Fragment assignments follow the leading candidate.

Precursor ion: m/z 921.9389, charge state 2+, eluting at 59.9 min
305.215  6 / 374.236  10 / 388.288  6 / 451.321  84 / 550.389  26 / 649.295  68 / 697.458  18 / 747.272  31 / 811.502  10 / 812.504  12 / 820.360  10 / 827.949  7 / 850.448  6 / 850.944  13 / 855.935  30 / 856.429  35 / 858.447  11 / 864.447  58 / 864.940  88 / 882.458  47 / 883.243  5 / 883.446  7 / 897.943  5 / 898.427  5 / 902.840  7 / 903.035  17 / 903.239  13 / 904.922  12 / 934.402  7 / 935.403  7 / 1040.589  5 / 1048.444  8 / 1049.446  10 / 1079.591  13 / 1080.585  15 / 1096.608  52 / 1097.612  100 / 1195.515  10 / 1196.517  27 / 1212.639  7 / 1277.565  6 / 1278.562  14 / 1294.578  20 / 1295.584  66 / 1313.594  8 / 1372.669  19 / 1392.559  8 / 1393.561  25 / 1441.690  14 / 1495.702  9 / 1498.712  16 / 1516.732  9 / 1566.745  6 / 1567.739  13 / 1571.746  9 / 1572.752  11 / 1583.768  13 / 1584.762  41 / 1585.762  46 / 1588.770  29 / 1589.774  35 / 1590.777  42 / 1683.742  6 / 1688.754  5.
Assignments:
451.32 → y1 +K(tmtpro)
550.39 → y2 +V
697.46 → y3 +F
811.50 → y4 +N
1096.61 → y7 +GNN
747.27 → b3 +(tmtpro)-S(ph)C(cam)D
1392.56 → b9
1079.59 → y7-NH3
649.30 → b3-H3PO4
820.36 → b5-H3PO4
934.40 → b6-H3PO4
1048.44 → b7-H3PO4
1195.52 → b8-H3PO4
1294.58 → b9-H3PO4
305.22 → cleaved tag
935.40 → b6-H3PO4 isotope
1080.59 → y7-NH3 isotope
Plausible peptides:
- (tmtpro)-S(ph)C(cam)DGNNNFVK(tmtpro) 99%
Modifications: a TMTpro tag on the N-terminus, phosphorylation on S1, carbamidomethylation on C2 and a TMTpro tag on K10
Error: +0.2 ppm
Cleavages seen: 5 of 9
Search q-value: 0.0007
Organism: Plasmodium falciparum
Neutral mass: 1841.863 Da
Order not fixed by the main ion series: S1-D3, G4-N6

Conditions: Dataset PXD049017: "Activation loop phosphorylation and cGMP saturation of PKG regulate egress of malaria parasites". The specimen is from Plasmodium falciparum 3D7. Recorded for this sample: strain: 3D7; material: schizonts; treatment: compound 2 for 2 h then washout for 15 min; extract: phosphopeptides (SMOAC TiO2 and Fe-NTA), high pH reversed-phase fraction; tmt mix: PKG-GFP control, pkg T695A and pkg T695E lines (rapamycin treated), 3 biological x 2 technical replicates; fraction: 4. Protease for the digest: trypsin. Mass spectrometer Orbitrap Eclipse, fragmentation CID.